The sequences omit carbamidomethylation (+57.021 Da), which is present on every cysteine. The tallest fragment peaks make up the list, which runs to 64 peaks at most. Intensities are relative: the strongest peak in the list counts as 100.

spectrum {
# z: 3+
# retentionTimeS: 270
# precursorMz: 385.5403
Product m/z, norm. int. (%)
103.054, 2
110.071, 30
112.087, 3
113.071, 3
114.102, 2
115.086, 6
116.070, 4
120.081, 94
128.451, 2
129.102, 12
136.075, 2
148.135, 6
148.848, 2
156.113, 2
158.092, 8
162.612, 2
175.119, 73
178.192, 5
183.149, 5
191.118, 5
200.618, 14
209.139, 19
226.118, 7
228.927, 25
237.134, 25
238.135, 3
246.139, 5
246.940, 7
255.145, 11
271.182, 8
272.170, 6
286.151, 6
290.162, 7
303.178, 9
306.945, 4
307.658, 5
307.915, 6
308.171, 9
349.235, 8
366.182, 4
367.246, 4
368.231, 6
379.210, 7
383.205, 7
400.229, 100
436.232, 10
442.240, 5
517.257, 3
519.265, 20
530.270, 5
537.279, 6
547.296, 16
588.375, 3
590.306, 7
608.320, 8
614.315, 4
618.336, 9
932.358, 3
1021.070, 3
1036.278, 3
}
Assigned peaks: 110.071: H immonium, 112.087: R-17 immonium, 120.081: F immonium, 158.092: y1-17, 175.119: y1, 200.618: y3(2+), 209.139: a2, 226.118: internal PQ, 237.134: b2, 238.135: b2 iso1, 286.151: y2-17, 290.162: b3-18, 303.178: y2, 308.171: b3, 379.210: b4, 383.205: y3-17, 400.229: y3, 436.232: b5, 519.265: b6-18, 530.270: y4-17, 537.279: b6, 547.296: y4, 590.306: b7-18, 608.320: b7, 618.336: y5
Best match: HVAAGTAFPQR (99%)
PTMs: none; Chemical formula: C51H79N17O14; Precursor mass error: -0.1 ppm; Intensity explained: 73%; Cleavages seen: 9 of 10; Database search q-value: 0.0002; Observed mass: 1153.599 Da; Stretches of unproven order: H1-V2

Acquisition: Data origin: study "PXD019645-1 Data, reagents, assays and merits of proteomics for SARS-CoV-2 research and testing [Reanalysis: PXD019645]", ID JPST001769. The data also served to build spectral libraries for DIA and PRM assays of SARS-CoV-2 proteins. Proteolysis: trypsin. These spectra were measured on Orbitrap Fusion Lumos.